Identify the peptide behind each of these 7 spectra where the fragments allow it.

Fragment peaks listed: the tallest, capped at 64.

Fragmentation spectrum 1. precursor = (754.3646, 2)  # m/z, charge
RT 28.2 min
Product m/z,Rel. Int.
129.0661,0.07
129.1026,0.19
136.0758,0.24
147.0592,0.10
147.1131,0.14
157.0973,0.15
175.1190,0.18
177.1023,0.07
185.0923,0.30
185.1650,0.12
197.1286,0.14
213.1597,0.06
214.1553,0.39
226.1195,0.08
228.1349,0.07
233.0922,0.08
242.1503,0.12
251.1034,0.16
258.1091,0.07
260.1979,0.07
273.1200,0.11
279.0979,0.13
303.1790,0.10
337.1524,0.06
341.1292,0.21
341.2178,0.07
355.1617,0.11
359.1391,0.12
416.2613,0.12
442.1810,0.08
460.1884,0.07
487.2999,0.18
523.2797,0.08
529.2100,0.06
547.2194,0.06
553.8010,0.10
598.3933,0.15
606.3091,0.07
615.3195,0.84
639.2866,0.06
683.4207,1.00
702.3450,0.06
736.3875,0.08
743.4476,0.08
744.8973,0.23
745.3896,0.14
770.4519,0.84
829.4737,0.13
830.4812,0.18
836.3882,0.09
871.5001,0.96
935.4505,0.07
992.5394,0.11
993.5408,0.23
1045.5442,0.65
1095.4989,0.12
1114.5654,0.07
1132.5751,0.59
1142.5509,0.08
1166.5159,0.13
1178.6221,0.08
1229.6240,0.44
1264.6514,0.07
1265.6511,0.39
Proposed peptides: {"YDPSC[Propionamide]TSPVALQR": "90%"}
Annotation: {"y6": 683.4207, "y8": 871.5001, "y11²⁺": 615.3195, "y7": 770.4519, "y9": 1045.5442, "y10": 1132.5751, "y11": 1229.6240, "int(LQ-CO)": 214.1553, "int(PS)": 185.0923, "Y immonium": 136.0758, "int(PSC[Propionamide]-H2O)": 341.1292, "y4": 487.2999, "y1": 175.1190, "a2": 251.1034, "int(PS-CO)": 157.0973, "int(PV)": 197.1286, "b2": 279.0979, "y3": 416.2613, "int(LQ)": 242.1503, "int(PSC[Propionamide])": 359.1391, "y2": 303.1790, "y9²⁺": 523.2797, "y10-H2O": 1114.5654, "y11-H2O²⁺": 606.3091, "int(PSC[Propionamide]T)": 460.1884, "int(PSC[Propionamide]TS)": 547.2194}

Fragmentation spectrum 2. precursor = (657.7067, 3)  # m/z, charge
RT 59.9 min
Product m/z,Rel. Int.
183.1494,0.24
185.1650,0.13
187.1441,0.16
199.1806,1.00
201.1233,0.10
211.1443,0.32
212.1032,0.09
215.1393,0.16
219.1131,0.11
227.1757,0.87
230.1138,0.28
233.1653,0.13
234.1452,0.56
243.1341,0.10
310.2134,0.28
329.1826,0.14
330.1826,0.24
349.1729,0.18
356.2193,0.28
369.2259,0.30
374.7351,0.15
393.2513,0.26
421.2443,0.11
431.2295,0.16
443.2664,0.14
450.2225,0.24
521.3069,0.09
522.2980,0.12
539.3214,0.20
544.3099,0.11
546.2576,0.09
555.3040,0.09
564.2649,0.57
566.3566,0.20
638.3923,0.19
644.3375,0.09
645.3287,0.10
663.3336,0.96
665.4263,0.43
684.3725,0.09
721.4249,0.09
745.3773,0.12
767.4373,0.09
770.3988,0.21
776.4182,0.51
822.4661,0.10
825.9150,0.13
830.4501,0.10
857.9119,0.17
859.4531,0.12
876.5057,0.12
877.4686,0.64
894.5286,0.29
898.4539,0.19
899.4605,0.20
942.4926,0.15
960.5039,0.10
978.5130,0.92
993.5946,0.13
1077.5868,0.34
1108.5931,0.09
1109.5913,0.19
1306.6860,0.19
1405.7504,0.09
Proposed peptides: {"LLEPLVTQVTTLVNTN[Deamidated]SK": "98%"}
Annotation: {"a2": 199.1806, "y6": 663.3336, "y9": 978.5130, "b2": 227.1757, "y8": 877.4686, "y5": 564.2649, "y2": 234.1452, "y7": 776.4182, "b6": 665.4263, "y10": 1077.5868, "int(PL)": 211.1443, "b8": 894.5286, "int(TQ)": 230.1138, "b3": 356.2193, "int(PLV)": 310.2134, "int(PL-CO)": 183.1494, "y4": 450.2225, "b5": 566.3566, "int(PLVTQ)": 539.3214, "int(PLVTQV)": 638.3923, "y12": 1306.6860, "y3": 349.1729, "int(TL)": 215.1393, "int(TL-CO)": 187.1441, "int(VTQ)": 329.1826, "b9": 993.5946, "y8-H2O": 859.4531, "y9-H2O": 960.5039, "y6-H2O": 645.3287, "int(LE)": 243.1341, "int(VT)": 201.1233, "y13": 1405.7504, "y5-H2O": 546.2576, "int(TQ-H2O)": 212.1032}

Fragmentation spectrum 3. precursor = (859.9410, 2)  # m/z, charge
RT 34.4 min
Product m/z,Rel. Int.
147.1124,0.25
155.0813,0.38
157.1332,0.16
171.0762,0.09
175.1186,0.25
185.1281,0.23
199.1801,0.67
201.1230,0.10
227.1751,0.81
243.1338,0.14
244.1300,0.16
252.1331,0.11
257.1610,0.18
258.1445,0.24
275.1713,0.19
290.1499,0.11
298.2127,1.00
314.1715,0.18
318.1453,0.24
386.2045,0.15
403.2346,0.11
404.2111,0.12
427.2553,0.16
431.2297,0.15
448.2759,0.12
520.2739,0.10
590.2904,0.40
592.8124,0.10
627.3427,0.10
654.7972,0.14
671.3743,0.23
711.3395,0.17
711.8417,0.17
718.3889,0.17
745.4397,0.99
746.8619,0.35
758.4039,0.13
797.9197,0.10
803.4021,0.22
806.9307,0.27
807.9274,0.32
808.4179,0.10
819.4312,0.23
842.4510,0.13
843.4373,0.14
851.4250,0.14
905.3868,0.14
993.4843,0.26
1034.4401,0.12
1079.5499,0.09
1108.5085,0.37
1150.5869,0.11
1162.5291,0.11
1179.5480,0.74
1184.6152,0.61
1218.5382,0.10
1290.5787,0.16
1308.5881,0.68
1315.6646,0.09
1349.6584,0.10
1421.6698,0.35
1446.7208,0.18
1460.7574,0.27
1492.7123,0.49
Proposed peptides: none found

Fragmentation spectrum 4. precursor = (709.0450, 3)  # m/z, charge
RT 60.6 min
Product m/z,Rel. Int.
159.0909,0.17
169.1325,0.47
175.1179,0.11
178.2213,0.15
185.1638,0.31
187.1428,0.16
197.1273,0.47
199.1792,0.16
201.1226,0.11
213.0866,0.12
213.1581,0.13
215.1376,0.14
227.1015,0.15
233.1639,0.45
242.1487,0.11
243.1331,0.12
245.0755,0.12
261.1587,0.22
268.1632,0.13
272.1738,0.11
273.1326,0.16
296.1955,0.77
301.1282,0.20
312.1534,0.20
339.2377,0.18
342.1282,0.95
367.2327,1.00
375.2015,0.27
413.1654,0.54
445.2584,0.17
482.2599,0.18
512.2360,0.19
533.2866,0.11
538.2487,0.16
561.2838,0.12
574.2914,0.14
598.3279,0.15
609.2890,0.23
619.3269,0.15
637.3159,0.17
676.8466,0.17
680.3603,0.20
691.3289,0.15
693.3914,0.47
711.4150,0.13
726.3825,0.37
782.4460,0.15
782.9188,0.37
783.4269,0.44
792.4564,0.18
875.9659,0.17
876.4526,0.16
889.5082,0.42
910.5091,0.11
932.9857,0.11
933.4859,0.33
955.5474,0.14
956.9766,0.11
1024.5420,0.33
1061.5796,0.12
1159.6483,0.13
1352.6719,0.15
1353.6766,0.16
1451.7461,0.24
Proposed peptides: {"LFNWIVDNVNQALH[Carbamidomethyl]SAVK": "70%"}
Annotation: {"y6-H2O": 693.3914, "a2": 233.1639, "y14²⁺ iso1": 783.4269, "y14²⁺": 782.9188, "y13²⁺": 726.3825, "y9": 1024.5420, "b3": 375.2015, "y13": 1451.7461, "b2": 261.1587, "y15²⁺": 875.9659, "W immonium": 159.0909, "y12²⁺": 676.8466, "y12 iso1": 1353.6766, "y11²⁺": 619.3269, "y12": 1352.6719, "y7": 782.4460, "y5": 598.3279, "y6": 711.4150, "b4": 561.2838, "y8": 910.5091, "a4": 533.2866, "y16²⁺": 932.9857}

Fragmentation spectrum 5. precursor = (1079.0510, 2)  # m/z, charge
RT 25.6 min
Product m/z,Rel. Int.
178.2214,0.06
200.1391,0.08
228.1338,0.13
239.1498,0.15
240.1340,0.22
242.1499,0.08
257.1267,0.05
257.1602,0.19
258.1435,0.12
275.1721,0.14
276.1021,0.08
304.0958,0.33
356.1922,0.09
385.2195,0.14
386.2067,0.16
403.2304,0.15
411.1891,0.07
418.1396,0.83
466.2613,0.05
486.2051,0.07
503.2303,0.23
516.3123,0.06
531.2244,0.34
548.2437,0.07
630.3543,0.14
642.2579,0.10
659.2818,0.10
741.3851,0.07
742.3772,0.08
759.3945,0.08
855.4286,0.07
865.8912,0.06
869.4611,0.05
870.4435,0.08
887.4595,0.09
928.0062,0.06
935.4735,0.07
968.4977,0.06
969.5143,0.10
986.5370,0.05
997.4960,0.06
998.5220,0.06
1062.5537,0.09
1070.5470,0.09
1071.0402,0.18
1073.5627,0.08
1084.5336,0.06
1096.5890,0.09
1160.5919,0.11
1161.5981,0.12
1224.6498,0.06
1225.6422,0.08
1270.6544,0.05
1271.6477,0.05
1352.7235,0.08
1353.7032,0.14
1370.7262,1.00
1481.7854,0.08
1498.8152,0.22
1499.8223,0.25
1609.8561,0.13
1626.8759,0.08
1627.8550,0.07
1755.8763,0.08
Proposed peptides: {"C[Carbamidomethyl]E[Methyl]NIQKPLSSVQENIQQK": "90%"}
Annotation: {"y12": 1370.7262, "b3": 418.1396, "b4": 531.2244, "b2": 304.0958, "y13 iso1": 1499.8223, "a4": 503.2303, "y13": 1498.8152, "y2-H2O": 257.1602, "prec-NH3²⁺ iso1": 1071.0402, "y3-NH3": 386.2067, "y3": 403.2304, "y12-NH3": 1353.7032, "y2": 275.1721, "y3-H2O": 385.2195, "y5": 630.3543, "y14-NH3": 1609.8561, "int(NI)": 228.1338, "y10 iso1": 1161.5981, "y2-NH3": 258.1435, "y10": 1160.5919, "b5": 659.2818, "y8-NH3": 969.5143, "b5-NH3": 642.2579, "y7": 887.4595, "int(NIQ)": 356.1922, "prec-NH3²⁺": 1070.5470, "y6": 759.3945, "y7-NH3": 870.4435, "y12-H2O": 1352.7235, "int(NI-CO)": 200.1391, "int(IQ)": 242.1499, "y9": 1073.5627, "y14": 1626.8759, "a2": 276.1021, "y13-NH3": 1481.7854, "y6-NH3": 742.3772, "y6-H2O": 741.3851, "y8-H2O": 968.4977, "b8": 997.4960, "b9": 1084.5336, "y4": 516.3123, "b11 iso1": 1271.6477, "b11": 1270.6544, "y8": 986.5370, "y7-H2O": 869.4611, "int(QQ)": 257.1267}

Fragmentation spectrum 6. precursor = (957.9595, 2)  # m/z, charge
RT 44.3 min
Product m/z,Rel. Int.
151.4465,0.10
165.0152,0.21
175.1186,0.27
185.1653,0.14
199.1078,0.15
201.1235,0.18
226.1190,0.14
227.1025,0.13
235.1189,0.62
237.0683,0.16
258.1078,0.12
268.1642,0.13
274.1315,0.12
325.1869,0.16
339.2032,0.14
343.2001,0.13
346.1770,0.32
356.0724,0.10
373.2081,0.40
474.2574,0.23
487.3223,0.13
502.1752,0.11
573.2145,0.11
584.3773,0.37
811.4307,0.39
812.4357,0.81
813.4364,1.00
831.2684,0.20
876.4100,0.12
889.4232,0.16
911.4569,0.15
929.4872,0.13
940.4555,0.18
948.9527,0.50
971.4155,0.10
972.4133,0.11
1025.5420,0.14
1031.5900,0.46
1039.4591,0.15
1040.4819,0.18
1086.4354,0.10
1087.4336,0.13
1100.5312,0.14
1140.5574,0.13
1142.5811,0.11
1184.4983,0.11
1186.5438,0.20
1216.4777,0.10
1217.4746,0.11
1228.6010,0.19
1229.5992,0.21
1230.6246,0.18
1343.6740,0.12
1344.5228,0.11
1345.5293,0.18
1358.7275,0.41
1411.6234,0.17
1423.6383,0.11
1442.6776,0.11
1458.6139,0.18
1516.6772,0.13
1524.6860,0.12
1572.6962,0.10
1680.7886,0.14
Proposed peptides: {"HPGIVNLE[Methyl]C[Carbamidomethyl]MFETPEK": "20%", "HPGIVNLEC[Carbamidomethyl]MFE[Methyl]TPEK": "20%"}
Annotation (first sequence): {"b2": 235.1189, "prec-H2O²⁺": 948.9527, "y3": 373.2081, "y4": 474.2574, "y11": 1411.6234, "y15²⁺": 889.4232, "y14": 1680.7886, "int(PGI)": 268.1642, "b13-H2O": 1524.6860, "b3-H2O": 274.1315, "b12-H2O": 1423.6383, "y9": 1184.4983}

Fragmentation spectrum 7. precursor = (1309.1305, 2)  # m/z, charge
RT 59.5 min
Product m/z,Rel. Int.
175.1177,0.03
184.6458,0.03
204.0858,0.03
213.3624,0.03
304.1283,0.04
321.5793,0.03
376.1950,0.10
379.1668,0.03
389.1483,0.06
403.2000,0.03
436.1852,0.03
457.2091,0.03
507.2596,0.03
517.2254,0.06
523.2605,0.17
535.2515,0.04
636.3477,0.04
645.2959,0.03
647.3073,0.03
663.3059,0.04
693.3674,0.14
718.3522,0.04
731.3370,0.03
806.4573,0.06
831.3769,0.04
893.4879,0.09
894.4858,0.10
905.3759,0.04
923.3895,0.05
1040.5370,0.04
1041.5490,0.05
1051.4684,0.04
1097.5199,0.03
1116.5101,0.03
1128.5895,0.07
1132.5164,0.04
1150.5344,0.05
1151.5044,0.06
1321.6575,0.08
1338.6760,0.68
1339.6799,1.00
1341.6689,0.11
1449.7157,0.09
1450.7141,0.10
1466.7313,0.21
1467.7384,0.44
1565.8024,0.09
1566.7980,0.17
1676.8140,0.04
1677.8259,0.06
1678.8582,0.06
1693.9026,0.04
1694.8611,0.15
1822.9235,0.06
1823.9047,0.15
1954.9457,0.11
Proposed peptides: {"SSFGGVQMEQVQ[Deamidated]PNSFSLGIFNSR": "50%", "SSFGGVQMEQVQPN[Deamidated]SFSLGIFNSR": "40%"}
Annotation (first sequence): {"y12 iso1": 1339.6799, "y12": 1338.6760, "y13": 1467.7384, "y14": 1566.7980, "y4": 523.2605, "y15": 1694.8611, "y16": 1823.9047, "y6": 693.3674, "y17": 1954.9457, "y13-NH3": 1450.7141, "y3": 376.1950, "y13-H2O": 1449.7157, "y8": 893.4879, "y12-NH3": 1321.6575, "y7": 806.4573, "int(QME)": 389.1483, "y15-NH3": 1677.8259, "b11": 1150.5344, "y9 iso1": 1041.5490, "b9": 923.3895, "b6": 535.2515, "y15-H2O": 1676.8140, "b7": 663.3059, "b9-H2O": 905.3759, "y9": 1040.5370, "b11-H2O": 1132.5164, "b10": 1051.4684, "y5": 636.3477, "b3-H2O": 304.1283, "b7-H2O": 645.2959, "b5": 436.1852, "a6": 507.2596, "y1": 175.1177, "b4": 379.1668}

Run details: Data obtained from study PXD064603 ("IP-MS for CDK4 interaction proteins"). The material is from Homo sapiens. The sample: strain: HEK-293T; material: cells; genotype: Flag empty vector; treatment: anti-Flag immunoprecipitation; time: 48 h after transfection; extract: Flag M2-agarose pull-down, SDS-PAGE. The proteins were cleaved with trypsin. Setup: Orbitrap Fusion Lumos, HCD.